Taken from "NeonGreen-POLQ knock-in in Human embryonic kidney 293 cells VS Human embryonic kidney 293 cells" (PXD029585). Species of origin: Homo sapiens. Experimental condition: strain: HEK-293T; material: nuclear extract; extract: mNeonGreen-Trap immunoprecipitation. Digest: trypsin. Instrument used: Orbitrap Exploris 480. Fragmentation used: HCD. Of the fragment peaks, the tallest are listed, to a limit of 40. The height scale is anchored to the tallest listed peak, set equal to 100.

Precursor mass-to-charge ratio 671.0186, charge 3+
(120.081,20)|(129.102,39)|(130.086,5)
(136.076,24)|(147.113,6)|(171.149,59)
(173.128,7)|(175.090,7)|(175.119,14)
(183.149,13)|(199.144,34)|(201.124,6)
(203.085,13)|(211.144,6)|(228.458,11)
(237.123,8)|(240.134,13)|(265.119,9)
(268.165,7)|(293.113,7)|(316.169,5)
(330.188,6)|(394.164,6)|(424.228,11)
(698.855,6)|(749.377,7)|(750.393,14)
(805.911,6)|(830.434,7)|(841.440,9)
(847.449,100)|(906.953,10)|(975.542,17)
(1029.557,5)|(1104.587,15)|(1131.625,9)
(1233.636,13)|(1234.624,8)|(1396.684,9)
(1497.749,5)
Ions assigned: y1 +R = 175.12, y6 = 750.39, y7 +P = 847.45, y7^2+ = 424.23, y8 +K = 975.54, y9 +E = 1104.59, y10 +E = 1233.64, y11 +Y = 1396.68, y11^2+ = 698.86, y12 +T = 1497.75, y12^2+ = 749.38, y13^2+ +L = 805.91, y14^2+ +A = 841.44, y15^2+ +M = 906.95, b2 +VV = 199.14, b3 +M = 330.19, y7-17 = 830.43, a2 = 171.15, int MA-28 = 175.09, int MA = 203.09, int TY-28 = 237.12, int TY = 265.12, int YE = 293.11, int MAL = 316.17, int TYE = 394.16, immonium Y = 136.08
Match: VVMALTYEEKPPYAMLR (0.99)
Formula: C92H147N21O25S2
Calculated mass: 2010.0318 Da
Error: +1.1 ppm
Cleavages seen: 11 of 16
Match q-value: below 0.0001
Protein match: Serine/threonine-protein kinase VRK3 (VRK3, Q8IV63)
Precursor neutral mass: 2010.034 Da